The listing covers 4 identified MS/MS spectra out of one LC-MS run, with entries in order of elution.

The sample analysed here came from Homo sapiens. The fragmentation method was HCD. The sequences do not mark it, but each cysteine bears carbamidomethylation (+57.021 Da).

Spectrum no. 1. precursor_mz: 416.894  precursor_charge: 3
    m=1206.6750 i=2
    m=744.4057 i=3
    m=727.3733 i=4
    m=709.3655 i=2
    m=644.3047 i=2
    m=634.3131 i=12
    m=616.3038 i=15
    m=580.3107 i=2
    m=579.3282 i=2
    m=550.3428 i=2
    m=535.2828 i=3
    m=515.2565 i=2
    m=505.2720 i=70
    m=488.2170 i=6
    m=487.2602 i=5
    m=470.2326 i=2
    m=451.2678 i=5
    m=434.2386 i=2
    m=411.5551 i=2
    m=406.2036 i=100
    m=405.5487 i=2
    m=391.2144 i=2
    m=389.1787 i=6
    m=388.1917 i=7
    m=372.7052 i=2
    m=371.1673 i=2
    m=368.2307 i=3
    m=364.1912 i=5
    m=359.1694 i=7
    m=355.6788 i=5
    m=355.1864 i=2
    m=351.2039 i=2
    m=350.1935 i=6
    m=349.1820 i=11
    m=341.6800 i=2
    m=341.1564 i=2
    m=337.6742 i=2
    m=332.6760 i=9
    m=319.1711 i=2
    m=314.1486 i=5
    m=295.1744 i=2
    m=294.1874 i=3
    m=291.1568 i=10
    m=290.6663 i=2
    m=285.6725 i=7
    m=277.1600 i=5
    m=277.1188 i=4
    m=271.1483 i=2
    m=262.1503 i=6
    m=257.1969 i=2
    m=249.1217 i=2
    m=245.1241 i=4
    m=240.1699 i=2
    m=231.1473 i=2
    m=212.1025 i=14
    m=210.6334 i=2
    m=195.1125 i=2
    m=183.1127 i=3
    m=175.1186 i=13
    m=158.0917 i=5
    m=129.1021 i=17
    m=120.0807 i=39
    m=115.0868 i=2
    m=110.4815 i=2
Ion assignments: y1 (175.12), y2 (262.15), y3 (349.18), y4 (406.20), y5 (505.27), y6 (634.31), b2 (257.20), b2 2+ (129.10), b6 (744.41), b6 2+ (372.71), y1-NH3 (158.09), y2-NH3 (245.12), y4-H2O (388.19), y4-NH3 (389.18), y5-H2O (487.26), y6-H2O (616.30), b2-NH3 (240.17), b4-NH3 (451.27), b6-NH3 (727.37), b6-NH3 2+ (364.19), PN internal (212.10), FE-CO internal (249.12), FE internal (277.12), PNF internal (359.17), PNFEVG internal (644.30), imm F (120.08)
Rank 1: KKPNFEVGSSR [99%]
PTMs: none

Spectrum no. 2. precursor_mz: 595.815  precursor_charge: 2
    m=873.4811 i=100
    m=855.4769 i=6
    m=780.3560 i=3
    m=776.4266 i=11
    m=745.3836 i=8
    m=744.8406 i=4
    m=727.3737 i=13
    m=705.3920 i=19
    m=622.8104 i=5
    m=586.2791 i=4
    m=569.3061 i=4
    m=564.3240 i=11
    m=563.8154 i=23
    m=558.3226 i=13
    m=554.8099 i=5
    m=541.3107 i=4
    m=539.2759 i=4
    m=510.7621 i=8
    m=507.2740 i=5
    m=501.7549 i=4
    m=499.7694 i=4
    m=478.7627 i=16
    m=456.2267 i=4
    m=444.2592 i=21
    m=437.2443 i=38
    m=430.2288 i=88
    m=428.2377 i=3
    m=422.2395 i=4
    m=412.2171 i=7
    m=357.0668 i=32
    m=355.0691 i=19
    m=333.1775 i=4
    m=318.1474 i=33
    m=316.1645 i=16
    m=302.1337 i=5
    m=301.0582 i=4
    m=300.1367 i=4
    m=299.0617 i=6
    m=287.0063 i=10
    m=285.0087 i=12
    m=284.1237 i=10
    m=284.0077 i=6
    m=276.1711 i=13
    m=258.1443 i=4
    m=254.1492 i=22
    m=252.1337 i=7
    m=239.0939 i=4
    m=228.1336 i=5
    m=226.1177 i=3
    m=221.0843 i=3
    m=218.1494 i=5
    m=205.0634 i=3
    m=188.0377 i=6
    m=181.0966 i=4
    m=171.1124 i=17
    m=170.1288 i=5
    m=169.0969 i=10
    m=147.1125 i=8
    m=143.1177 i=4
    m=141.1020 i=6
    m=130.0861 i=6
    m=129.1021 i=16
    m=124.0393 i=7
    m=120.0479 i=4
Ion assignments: y1 (147.11), y3 (333.18), y4 (430.23), y5 (558.32), y6 (705.39), y7 (776.43), y8 (873.48), y8 2+ (437.24), y9 2+ (510.76), y10 2+ (539.28), b2 (171.11), b3 (318.15), y1-H2O (129.10), y1-NH3 (130.09), y2-H2O (258.14), y4-H2O (412.22), y8-H2O (855.48), y8-H2O 2+ (428.24), y9-CH4SO 2+ (478.76), y9-H2O 2+ (501.75), y10-CH4SO 2+ (507.27), b3-CH4SO (254.15), b3-H2O (300.14), b5-CH4SO (422.24), b6-CH4SO (569.31), a2 (143.12), prec-CH4SO 2+ (563.82), PA-CO internal (141.10), PA internal (169.10), GM[Oxidation] internal (205.06), FK internal (276.17), PGE internal (284.12), PAF internal (316.16), PAFK internal (444.26), PAFKP internal (541.31)
Rank 1: LGM[Oxidation]PAFKPGEK [99%]
PTMs: oxidation on M3

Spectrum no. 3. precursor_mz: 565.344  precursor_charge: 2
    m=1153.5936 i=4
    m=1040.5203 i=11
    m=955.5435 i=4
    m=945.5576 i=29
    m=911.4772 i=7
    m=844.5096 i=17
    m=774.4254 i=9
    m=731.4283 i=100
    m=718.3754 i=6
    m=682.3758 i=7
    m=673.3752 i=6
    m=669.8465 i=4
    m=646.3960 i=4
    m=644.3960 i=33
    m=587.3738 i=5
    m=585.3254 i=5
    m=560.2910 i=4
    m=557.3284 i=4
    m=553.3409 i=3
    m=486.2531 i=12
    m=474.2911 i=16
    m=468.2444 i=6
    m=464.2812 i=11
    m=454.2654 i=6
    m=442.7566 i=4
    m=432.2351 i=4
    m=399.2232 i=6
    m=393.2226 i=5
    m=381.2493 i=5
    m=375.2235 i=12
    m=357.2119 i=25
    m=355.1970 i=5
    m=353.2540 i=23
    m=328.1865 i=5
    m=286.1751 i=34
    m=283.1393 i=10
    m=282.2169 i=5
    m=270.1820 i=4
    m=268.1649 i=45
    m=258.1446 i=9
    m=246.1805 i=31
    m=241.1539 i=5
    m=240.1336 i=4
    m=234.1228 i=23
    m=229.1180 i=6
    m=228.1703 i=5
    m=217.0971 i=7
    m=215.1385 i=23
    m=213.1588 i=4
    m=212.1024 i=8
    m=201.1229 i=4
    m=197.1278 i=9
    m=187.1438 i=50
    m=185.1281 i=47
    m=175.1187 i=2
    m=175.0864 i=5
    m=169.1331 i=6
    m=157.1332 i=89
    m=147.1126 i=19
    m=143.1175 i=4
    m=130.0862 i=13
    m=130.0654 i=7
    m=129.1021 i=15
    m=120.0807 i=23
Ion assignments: y1 (147.11), y2 (246.18), y3 (375.22), y4 (474.29), y5 (587.37), y6 (644.40), y7 (731.43), y8 (844.51), y9 (945.56), b2 (185.13), b3 (286.18), y1-H2O (129.10), y1-NH3 (130.09), y2-H2O (228.17), y3-H2O (357.21), y9-H2O 2+ (464.28), b3-H2O (268.16), b4-H2O (381.25), a2 (157.13), LT-CO internal (187.14), LT-H2O internal (197.13), LS internal (201.12), LV internal (213.16), LT internal (215.14), VE internal (229.12), LSG-H2O internal (240.13), LSG internal (258.14), GLV internal (270.18), VEV internal (328.19), GLVE internal (399.22)
Rank 1: ALTLSGLVEVK [99%]
PTMs: none

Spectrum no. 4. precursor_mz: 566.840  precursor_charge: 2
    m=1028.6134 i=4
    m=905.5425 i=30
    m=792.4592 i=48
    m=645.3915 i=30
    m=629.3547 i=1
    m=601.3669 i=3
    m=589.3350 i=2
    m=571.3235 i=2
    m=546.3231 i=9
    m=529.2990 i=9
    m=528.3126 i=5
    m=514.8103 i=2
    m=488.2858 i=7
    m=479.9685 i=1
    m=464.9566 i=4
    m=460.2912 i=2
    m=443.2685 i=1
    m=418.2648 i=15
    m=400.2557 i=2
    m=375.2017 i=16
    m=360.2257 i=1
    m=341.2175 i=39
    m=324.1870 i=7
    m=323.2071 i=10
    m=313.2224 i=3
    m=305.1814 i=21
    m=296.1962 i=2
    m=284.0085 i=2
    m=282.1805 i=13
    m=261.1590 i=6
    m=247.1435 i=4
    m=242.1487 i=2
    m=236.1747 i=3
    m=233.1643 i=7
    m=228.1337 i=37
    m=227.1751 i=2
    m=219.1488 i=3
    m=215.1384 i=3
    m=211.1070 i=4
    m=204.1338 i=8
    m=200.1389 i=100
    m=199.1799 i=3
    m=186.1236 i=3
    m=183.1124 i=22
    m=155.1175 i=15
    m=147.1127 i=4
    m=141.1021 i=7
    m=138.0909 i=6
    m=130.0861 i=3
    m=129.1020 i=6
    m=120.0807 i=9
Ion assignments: y1 (147.11), y2 (204.13), y3 (305.18), y4 (418.26), y5 (546.32), y6 (645.39), y7 (792.46), y8 (905.54), b2 (228.13), b3 (341.22), b4 (488.29), y1-H2O (129.10), y1-NH3 (130.09), y2-H2O (186.12), y4-H2O (400.26), y5-H2O (528.31), y5-NH3 (529.30), b2-NH3 (211.11), b3-H2O (323.21), b3-NH3 (324.19), a2 (200.14), a3 (313.22), a4 (460.29), LL-CO internal (199.18), IT internal (215.14), FV-CO internal (219.15), LL internal (227.18), LF-CO internal (233.16), QI internal (242.15), FV internal (247.14), LF internal (261.16), LFV internal (360.23), FVQ internal (375.20), imm F (120.08)
Rank 1: NLLFVQITGK [99%]
PTMs: none